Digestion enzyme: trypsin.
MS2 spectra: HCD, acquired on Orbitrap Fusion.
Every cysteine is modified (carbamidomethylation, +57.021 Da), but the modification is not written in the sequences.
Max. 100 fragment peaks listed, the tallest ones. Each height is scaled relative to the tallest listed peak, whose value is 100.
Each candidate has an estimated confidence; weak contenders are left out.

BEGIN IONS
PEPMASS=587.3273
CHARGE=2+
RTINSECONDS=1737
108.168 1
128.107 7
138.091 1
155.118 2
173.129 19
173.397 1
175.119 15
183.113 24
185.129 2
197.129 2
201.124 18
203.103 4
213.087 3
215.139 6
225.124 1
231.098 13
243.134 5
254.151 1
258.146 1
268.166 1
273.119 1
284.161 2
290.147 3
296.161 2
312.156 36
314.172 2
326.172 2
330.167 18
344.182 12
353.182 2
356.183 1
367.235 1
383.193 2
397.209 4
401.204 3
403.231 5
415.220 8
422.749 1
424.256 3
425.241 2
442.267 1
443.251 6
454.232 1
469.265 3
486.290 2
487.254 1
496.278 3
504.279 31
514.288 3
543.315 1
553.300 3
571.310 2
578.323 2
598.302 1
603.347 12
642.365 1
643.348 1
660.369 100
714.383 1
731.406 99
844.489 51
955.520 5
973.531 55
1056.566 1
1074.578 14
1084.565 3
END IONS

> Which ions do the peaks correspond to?
175.119: y1+ +R, 290.147: y2+ +D, 403.231: y3+ +I, 504.279: y4+ +T, 603.347: y5+ +V, 660.369: y6+ +G, 731.406: y7+ +A, 844.489: y8+ +L, 422.749: y8++, 973.531: y9+ +E, 1074.578: y10+ +T, 201.124: b2+ +VT, 330.167: b3+ +E, 443.251: b4+ +L, 514.288: b5+ +A, 571.310: b6+ +G, 273.119: y2-NH3+, 487.254: y4-NH3+, 642.365: y6-H2O+, 643.348: y6-NH3+, 714.383: y7-NH3+, 955.520: y9-H2O+, 1056.566: y10-H2O+, 183.113: b2-H2O+, 312.156: b3-H2O+, 425.241: b4-H2O+, 496.278: b5-H2O+, 553.300: b6-H2O+, 173.129: a2+, 486.290: a5+, 543.315: a6+, 578.323: precursor-H2O++, 185.129: int. LA, 197.129: int. TI-H2O, 203.103: int. TE-CO, 213.087: int. TE-H2O, 215.139: int. TI, 225.124: int. EL-H2O, 231.098: int. TE, 243.134: int. EL, 258.146: int. GVT, 296.161: int. ELA-H2O, 314.172: int. ELA, 326.172: int. TEL-H2O, 344.182: int. TEL, 415.220: int. TELA

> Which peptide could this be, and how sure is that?
- VTELAGVTIDR: 99%

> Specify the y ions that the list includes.
y1, y2, y3, y4, y5, y6, y7, y8, y9 and y10.

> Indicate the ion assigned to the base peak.
The peak at m/z 660.369 is y6+: the last 6 residues (GVTIDR), charge 1+.